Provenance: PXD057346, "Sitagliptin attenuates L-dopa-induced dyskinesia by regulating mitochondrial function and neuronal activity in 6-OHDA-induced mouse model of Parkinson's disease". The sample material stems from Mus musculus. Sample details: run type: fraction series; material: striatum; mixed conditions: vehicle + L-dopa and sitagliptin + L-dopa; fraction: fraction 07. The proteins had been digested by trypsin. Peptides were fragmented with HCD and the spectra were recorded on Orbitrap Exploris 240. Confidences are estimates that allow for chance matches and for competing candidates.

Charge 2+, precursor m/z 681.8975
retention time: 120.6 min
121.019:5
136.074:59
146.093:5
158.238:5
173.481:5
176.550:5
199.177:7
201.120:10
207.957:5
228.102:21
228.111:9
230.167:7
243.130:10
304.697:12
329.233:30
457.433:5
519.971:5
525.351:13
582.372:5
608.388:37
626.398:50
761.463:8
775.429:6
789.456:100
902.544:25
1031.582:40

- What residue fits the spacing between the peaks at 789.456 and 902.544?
  Difference 113.088, in line with leucine or isoleucine (L/I) (residue mass 113.084).

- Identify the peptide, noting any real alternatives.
  [TMT6plex]-VPVTYLELLS
Confidence: 99%

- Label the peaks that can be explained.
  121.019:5 ?
136.074:59 Y immonium
146.093:5 ?
158.238:5 ?
173.481:5 ?
176.550:5 ?
199.177:7 ?
201.120:10 y2-H2O
207.957:5 ?
228.102:21 ?
228.111:9 ?
230.167:7 tag ion
243.130:10 int. LE
304.697:12 ?
329.233:30 b1
457.433:5 ?
519.971:5 ?
525.351:13 b3
582.372:5 ?
608.388:37 b4-H2O
626.398:50 b4
761.463:8 a5
775.429:6 ?
789.456:100 b5
902.544:25 b6
1031.582:40 b7

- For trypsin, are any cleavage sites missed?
  Missed sites: 0.

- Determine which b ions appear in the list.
  b1, b3, b4, b5, b6 and b7.

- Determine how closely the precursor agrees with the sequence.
  Compared with the calculated m/z (681.9077), the error amounts to -15.0 ppm.